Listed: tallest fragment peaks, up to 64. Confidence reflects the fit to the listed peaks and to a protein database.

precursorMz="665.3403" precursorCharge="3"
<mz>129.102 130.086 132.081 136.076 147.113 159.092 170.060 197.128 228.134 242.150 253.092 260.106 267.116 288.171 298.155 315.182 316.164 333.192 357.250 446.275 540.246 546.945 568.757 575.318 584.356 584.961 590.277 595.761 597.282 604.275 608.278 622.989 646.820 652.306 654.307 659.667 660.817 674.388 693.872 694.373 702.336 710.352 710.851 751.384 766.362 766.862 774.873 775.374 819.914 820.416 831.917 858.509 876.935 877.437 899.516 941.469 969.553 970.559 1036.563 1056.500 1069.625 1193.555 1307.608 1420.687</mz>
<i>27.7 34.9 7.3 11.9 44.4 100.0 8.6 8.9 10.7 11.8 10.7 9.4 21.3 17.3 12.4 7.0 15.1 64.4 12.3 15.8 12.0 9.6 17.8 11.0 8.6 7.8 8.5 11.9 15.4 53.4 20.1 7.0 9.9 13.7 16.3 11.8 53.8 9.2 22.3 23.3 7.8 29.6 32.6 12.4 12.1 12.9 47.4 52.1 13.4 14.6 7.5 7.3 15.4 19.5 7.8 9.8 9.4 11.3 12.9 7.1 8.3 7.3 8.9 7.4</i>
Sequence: GALNHDERNEALVEIWK (prob. 0.99)
PTMs: none
Mass error: -1.3 ppm
Share of listed intensity explained: 74%
Cleavages seen: 11 of 16
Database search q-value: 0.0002
Source protein: DNA-directed RNA polymerase subunit beta' (rpoC, P9WGY7)
Location: 763-779
Neutral mass: 1992.999 Da
Fragment matches: 159.092 [imm. W], 333.192 [y2], 660.817 [b12^2+], 604.275 [b11^2+], 775.374 [b14^2+ iso1], 774.873 [b14^2+], 147.113 [y1], 130.086 [y1-17], 710.851 [b13^2+ iso1], 710.352 [b13^2+], 129.102 [y1-18], 694.373 [y11^2+ iso1], 693.872 [y11^2+], 608.278 [b6], 877.437 [y14^2+ iso1], 568.757 [b10^2+], 446.275 [y3], 876.935 [y14^2+], 316.164 [y2-17], 820.416 [y13^2+ iso1], 652.306 [b12-17^2+], 819.914 [y13^2+], 766.862 [b14-17^2+ iso1], 751.384 [y12^2+], 766.362 [b14-17^2+], 595.761 [b11-17^2+], 242.150 [b3], 659.667 [precursor-17^3+], 575.318 [y4], 253.092 [int HD], 228.134 [int LN], 674.388 [y5], 584.961 [y14^3+], 858.509 [y7], 315.182 [y2-18]

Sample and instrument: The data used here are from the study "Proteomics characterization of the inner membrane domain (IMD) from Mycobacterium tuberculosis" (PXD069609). The sample was obtained from Mycobacterium tuberculosis TBR27. Sample details: material: inner membrane domain fraction; medium: Middlebrook 7H9 with OADC. The enzyme used for digestion was trypsin. Spectra were acquired on Q Exactive.